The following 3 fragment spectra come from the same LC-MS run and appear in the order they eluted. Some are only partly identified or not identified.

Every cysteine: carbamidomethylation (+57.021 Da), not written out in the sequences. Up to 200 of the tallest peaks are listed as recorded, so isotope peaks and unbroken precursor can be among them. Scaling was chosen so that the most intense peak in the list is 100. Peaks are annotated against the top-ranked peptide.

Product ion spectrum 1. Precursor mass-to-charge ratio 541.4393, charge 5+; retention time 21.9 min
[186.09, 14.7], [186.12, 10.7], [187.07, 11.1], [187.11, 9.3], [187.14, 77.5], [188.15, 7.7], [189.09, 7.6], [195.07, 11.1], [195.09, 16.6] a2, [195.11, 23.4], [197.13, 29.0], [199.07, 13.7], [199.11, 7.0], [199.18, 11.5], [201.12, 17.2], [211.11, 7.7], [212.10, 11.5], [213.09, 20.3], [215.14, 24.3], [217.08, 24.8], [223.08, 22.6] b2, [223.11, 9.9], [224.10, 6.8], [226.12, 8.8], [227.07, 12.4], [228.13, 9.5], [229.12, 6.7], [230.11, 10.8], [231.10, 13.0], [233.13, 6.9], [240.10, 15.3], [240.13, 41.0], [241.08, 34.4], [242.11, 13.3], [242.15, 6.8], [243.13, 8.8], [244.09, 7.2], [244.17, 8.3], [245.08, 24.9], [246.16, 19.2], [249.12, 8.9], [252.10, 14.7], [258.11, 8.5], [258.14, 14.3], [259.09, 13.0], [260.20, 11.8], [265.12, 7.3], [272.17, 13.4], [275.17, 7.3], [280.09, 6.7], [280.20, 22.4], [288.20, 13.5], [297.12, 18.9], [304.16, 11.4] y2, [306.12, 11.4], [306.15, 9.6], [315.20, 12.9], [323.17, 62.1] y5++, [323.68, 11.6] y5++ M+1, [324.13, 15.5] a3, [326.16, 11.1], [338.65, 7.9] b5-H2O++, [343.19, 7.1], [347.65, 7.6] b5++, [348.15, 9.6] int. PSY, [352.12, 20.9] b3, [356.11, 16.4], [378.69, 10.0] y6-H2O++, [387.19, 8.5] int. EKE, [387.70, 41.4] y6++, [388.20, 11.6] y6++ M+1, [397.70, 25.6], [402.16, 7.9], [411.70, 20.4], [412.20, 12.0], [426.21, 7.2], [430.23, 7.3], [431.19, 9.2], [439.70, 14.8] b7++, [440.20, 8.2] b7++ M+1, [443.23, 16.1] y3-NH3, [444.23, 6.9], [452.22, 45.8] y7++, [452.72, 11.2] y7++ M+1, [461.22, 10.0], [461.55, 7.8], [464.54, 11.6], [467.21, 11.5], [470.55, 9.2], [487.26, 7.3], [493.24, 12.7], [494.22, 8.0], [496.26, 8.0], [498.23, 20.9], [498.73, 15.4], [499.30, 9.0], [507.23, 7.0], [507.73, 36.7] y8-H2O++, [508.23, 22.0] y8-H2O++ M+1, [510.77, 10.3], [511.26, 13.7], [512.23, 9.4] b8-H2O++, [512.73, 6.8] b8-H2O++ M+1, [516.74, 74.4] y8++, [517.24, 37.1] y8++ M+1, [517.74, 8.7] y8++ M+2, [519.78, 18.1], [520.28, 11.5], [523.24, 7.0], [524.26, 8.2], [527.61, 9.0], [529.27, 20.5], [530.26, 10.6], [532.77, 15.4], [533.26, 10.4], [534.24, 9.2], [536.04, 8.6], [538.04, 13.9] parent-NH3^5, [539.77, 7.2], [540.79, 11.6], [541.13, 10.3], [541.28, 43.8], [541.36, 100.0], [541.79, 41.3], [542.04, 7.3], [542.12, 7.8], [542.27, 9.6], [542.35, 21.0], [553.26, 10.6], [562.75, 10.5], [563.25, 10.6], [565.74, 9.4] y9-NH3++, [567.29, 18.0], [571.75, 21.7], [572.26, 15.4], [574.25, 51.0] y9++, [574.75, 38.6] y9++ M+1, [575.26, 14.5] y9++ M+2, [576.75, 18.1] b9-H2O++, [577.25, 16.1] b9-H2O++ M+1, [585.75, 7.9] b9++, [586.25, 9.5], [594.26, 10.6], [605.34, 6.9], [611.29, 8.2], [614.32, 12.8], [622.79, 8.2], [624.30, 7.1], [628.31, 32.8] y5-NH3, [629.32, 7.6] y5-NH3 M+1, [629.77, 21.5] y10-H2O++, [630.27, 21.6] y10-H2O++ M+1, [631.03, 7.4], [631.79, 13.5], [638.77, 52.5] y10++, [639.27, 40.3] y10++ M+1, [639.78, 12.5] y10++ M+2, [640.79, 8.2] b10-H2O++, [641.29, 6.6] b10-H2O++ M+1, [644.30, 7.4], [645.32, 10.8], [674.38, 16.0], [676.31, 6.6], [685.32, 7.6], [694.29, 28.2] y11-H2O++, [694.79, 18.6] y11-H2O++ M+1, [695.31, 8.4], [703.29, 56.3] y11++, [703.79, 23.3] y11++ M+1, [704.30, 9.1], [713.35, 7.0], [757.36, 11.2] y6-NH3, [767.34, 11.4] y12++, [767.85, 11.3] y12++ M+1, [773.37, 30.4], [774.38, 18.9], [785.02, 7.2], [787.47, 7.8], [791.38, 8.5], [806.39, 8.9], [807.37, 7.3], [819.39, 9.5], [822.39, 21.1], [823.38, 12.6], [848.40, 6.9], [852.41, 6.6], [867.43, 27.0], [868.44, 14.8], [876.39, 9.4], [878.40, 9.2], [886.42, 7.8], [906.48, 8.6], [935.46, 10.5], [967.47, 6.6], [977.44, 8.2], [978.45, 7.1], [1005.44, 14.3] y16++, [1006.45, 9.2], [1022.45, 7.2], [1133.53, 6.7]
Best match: (+27.99)-HGEWRPSYEKEEDEEEGQRER
Chance of being right: 0.90
Other possibilities: none
Chemical formula: C112H163N35O44
Error: +0.3 ppm
Backbone bonds with an ion: 13 of 20
Observed mass: 2702.160 Da

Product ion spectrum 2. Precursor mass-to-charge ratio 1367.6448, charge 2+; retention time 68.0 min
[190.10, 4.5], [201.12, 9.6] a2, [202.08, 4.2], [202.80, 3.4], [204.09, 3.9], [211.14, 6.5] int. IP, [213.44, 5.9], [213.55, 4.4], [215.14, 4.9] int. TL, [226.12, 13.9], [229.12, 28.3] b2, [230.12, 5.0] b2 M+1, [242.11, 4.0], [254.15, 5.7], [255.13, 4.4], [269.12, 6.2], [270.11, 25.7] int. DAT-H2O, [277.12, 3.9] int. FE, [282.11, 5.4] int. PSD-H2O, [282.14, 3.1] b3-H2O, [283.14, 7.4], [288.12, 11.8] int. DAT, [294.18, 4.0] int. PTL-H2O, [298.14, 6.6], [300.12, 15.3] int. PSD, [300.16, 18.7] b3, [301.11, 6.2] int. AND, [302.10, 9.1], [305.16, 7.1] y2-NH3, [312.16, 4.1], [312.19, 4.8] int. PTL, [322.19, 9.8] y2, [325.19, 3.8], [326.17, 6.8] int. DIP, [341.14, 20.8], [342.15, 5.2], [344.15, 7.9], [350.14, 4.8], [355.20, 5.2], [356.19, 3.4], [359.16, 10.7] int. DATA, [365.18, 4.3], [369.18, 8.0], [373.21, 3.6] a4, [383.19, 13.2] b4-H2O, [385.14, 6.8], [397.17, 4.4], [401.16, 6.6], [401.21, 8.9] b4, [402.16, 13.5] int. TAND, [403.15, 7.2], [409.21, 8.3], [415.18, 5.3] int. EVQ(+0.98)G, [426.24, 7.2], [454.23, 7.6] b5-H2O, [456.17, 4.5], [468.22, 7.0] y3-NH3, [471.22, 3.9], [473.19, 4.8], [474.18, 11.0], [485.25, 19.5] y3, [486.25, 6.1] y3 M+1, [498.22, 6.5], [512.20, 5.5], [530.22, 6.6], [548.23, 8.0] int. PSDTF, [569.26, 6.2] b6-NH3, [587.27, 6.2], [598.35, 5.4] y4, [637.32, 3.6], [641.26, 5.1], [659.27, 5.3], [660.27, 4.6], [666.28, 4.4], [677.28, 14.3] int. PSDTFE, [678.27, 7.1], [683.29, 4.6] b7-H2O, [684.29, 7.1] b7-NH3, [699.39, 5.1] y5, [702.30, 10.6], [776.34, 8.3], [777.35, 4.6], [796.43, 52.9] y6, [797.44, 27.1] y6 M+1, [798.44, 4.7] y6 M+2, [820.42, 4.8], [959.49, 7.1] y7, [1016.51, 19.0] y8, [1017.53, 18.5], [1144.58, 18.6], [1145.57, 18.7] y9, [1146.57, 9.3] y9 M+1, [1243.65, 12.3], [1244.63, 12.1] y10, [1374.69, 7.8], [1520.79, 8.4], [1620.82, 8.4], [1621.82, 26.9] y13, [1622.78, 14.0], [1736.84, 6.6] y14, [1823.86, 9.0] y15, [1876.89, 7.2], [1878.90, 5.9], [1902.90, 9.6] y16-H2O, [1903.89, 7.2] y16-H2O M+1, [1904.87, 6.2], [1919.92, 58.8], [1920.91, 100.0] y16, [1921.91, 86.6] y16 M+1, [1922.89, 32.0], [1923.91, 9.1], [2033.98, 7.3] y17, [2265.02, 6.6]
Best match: LDATANDIPSDTFEVQ(+0.98)GYPTLYFR
Chance of being right: 0.80
Other possibilities: LDATAN(+0.98)DIPSDTFEVQGYPTLYFR 0.10
Observed mass: 2733.275 Da

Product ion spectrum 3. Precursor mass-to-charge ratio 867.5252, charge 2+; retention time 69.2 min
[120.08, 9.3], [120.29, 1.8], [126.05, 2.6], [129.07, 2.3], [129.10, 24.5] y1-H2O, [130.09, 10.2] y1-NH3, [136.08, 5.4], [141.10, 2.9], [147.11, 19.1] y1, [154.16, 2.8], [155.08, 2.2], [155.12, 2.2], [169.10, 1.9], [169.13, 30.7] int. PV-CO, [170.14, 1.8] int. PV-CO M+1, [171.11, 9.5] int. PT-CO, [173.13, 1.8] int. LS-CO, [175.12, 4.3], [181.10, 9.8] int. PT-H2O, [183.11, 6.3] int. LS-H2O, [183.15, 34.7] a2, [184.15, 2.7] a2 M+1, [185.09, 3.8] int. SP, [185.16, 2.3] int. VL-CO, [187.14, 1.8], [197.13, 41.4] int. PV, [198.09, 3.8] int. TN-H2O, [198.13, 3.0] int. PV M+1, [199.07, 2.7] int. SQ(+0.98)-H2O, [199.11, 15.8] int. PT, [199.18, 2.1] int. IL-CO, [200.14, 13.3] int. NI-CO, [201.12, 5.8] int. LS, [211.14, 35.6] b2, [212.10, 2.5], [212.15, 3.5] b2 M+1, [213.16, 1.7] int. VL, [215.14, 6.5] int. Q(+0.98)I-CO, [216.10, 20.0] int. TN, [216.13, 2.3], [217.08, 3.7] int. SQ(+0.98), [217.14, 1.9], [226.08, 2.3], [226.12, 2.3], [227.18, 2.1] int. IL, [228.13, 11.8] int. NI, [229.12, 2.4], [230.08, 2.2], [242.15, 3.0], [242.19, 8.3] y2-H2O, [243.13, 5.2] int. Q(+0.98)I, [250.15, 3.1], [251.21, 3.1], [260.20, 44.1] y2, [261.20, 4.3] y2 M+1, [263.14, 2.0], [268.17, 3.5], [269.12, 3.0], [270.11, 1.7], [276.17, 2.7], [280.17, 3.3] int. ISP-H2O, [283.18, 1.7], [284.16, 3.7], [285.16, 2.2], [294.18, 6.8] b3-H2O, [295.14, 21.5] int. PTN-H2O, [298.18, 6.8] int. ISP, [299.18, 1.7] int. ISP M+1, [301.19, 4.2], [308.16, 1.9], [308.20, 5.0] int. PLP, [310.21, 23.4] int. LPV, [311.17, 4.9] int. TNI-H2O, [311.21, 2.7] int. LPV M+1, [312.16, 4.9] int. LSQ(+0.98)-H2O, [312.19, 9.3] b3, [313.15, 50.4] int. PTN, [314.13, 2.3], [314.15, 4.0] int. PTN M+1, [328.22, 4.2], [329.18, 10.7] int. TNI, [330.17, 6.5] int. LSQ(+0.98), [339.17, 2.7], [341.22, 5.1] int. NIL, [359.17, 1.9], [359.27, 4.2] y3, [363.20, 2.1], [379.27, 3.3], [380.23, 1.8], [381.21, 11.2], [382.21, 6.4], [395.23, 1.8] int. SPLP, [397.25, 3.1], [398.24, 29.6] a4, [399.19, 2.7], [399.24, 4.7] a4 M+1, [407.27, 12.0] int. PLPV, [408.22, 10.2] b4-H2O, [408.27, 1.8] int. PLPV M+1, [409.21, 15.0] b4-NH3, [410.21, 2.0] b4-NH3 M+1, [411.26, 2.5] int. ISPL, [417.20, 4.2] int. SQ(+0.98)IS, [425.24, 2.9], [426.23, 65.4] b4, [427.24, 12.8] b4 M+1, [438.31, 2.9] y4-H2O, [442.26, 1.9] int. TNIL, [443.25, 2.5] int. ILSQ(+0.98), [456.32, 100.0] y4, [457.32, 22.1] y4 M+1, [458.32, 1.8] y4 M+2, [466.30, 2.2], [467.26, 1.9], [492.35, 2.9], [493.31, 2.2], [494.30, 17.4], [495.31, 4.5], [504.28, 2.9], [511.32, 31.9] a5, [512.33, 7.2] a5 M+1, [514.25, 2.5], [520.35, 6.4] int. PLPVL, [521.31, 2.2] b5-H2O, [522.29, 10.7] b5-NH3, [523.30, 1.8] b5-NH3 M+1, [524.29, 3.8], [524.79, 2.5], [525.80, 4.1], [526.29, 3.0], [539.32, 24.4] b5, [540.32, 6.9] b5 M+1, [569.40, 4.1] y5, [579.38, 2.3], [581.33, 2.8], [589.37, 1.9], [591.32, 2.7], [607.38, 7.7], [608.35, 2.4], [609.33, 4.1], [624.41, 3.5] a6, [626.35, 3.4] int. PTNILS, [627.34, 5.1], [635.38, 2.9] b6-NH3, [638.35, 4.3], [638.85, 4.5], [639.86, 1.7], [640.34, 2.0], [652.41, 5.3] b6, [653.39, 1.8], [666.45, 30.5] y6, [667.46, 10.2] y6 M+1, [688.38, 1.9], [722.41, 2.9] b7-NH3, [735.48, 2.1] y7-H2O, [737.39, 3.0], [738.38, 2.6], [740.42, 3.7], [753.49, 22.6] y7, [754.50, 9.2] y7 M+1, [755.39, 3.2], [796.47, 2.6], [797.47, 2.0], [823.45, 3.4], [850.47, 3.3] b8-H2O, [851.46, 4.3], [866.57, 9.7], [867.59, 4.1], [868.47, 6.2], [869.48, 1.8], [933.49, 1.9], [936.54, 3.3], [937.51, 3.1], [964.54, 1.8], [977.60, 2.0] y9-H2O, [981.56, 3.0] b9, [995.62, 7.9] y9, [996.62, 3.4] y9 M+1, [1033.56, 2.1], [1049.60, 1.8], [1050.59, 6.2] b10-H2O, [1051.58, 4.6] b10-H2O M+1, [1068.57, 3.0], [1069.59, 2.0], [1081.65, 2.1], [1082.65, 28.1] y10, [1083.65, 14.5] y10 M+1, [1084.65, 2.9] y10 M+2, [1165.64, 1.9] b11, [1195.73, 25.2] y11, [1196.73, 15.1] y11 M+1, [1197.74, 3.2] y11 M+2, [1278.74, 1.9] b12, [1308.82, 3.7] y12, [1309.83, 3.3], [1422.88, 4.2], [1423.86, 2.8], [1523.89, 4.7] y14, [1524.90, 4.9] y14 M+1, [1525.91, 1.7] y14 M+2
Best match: LPTNILSQ(+0.98)ISPLPVLK
Chance of being right: 0.98
Other possibilities: none
Chemical formula: C81H140N18O23
Error: +1.1 ppm
Backbone bonds with an ion: 13 of 15
Observed mass: 1733.036 Da

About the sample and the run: Proteolytic enzyme: trypsin. Ions fragmented via HCD.